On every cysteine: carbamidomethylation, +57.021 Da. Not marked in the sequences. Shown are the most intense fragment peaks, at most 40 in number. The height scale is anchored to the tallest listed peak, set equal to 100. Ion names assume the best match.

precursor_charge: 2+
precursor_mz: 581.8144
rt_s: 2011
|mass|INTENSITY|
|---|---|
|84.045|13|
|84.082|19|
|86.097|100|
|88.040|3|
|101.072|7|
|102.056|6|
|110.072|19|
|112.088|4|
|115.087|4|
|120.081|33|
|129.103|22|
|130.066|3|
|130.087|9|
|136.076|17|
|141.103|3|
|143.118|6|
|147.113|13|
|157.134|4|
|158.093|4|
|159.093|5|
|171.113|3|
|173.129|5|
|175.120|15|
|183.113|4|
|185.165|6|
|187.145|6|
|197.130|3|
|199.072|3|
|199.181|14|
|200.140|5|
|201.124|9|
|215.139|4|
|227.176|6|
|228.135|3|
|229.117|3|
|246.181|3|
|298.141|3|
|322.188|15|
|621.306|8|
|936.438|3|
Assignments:
86.097: immonium L/I
88.040: immonium D
112.088: immonium R-NH3
120.081: immonium F
158.093: y1-NH3
173.129: internal SL-CO
175.120: y1
183.113: internal SL-H2O
199.181: a2
201.124: internal SL
227.176: b2
229.117: internal LD
322.188: y2
621.306: y5
936.438: y8
Ranked matches: {"LLDSLPSDFR": "90%"}
Mods: none
Molecular formula: C52H83N13O17
Theoretical neutral mass: 1161.6030 Da
Precursor mass error: +9.7 ppm
Intensity explained: 54%
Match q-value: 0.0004
Protein match: Plasma protease C1 inhibitor (SERPING1, A0A286XGF8)
Species: Cavia porcellus
Residues whose order the peaks leave open: D3-L5, P6-D8

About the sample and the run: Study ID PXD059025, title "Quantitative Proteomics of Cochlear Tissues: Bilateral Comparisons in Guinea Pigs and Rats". Species listed for the study: Rattus norvegicus and Cavia porcellus. enzyme=trypsin. Precursors were fragmented using HCD; instrument: Q Exactive.